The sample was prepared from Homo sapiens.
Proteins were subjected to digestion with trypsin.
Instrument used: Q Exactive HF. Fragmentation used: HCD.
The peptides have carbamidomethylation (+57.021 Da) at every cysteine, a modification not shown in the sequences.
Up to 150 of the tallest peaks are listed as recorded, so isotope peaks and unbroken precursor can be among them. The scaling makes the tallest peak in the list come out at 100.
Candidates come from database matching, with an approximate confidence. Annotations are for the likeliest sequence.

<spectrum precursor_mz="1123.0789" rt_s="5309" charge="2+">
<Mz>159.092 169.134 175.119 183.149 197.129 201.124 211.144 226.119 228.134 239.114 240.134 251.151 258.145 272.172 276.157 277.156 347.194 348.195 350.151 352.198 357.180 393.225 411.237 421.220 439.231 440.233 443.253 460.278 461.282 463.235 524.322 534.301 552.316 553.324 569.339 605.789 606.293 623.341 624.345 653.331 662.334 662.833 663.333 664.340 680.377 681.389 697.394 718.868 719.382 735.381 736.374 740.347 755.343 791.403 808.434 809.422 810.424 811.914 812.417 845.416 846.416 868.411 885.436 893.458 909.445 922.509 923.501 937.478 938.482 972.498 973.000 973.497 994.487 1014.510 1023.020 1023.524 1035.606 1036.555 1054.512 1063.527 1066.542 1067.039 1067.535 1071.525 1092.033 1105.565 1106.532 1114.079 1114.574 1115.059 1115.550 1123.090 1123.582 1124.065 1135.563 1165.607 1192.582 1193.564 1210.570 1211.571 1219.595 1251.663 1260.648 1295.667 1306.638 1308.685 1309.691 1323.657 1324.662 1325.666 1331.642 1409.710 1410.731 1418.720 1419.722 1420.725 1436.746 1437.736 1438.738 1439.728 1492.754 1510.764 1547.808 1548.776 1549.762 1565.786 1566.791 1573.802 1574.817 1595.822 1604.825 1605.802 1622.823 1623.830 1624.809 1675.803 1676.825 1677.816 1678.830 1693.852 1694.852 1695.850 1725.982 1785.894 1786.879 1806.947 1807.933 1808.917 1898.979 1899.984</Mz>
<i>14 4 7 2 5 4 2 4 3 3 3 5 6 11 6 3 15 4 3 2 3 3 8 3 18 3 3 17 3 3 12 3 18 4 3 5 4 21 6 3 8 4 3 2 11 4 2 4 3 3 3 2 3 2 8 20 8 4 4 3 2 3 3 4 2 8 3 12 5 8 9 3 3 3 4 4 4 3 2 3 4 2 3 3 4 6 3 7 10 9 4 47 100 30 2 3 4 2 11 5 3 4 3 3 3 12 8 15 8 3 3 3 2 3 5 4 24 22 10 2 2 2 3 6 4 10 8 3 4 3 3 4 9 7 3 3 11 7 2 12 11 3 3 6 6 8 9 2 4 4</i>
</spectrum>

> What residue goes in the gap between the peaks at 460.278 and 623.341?
The match is tyrosine (Y): gap 163.063, residue mass 163.063.

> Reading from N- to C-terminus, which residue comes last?
Lysine (K).

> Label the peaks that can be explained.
{"159.092": "imm(W)", "201.124": "b2", "239.114": "int TH", "251.151": "int HL", "258.145": "y2-H2O", "276.157": "y2", "277.156": "int YL", "347.194": "y3", "348.195": "int YLA", "350.151": "int WY", "352.198": "int THL", "411.237": "a4", "421.220": "b4-H2O", "439.231": "b4", "440.233": "b4 13C", "443.253": "y4-NH3", "460.278": "y4", "461.282": "y4 13C", "463.235": "int LWY", "524.322": "a5", "534.301": "b5-H2O", "552.316": "b5", "553.324": "b5 13C", "605.789": "b11²⁺", "606.293": "b11²⁺ 13C", "623.341": "y5", "624.345": "y5 13C", "653.331": "b12-H2O²⁺", "662.334": "b12²⁺", "662.833": "b12²⁺ 13C", "663.333": "b12²⁺ 13C2", "680.377": "b6", "718.868": "b13²⁺", "791.403": "b7-NH3", "808.434": "b7", "809.422": "y6", "810.424": "y6 13C", "811.914": "b14²⁺", "812.417": "b14²⁺ 13C", "893.458": "b15²⁺", "922.509": "y7", "937.478": "b8", "938.482": "b8 13C", "972.498": "y16²⁺", "973.000": "y16²⁺ 13C", "973.497": "y16²⁺ 13C2", "994.487": "b9", "1014.510": "y17-NH3²⁺", "1023.020": "y17²⁺", "1023.524": "y17²⁺ 13C", "1063.527": "b10-H2O", "1066.542": "y18²⁺", "1067.039": "y18²⁺ 13C", "1067.535": "y18²⁺ 13C2", "1114.079": "p-H2O²⁺", "1114.574": "p-NH3²⁺", "1123.090": "p²⁺", "1123.582": "p²⁺ 13C", "1193.564": "b11-NH3", "1210.570": "b11", "1211.571": "b11 13C", "1251.663": "y10", "1295.667": "a12", "1306.638": "b12-NH3", "1308.685": "y11", "1309.691": "y11 13C", "1323.657": "b12", "1324.662": "b12 13C", "1325.666": "b12 13C2", "1418.720": "b13-H2O", "1419.722": "b13-NH3", "1420.725": "b13-NH3 13C", "1436.746": "b13", "1548.776": "y13-NH3", "1565.786": "y13", "1566.791": "y13 13C", "1604.825": "b14-H2O", "1605.802": "b14-NH3", "1622.823": "b14", "1623.830": "b14 13C", "1676.825": "y14-NH3", "1677.816": "y14-NH3 13C", "1678.830": "y14-NH3 13C2", "1693.852": "y14", "1694.852": "y14 13C", "1695.850": "y14 13C2", "1785.894": "b15", "1806.947": "y15", "1898.979": "b16", "1899.984": "b16 13C"}

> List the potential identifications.
LSTHLQQEGSELLWYLAEK
Est. probability: 99%

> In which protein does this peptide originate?
FAST kinase domain-containing protein 5, mitochondrial (FASTKD5, Q7L8L6), residues 533 to 551.

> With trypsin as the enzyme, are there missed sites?
None.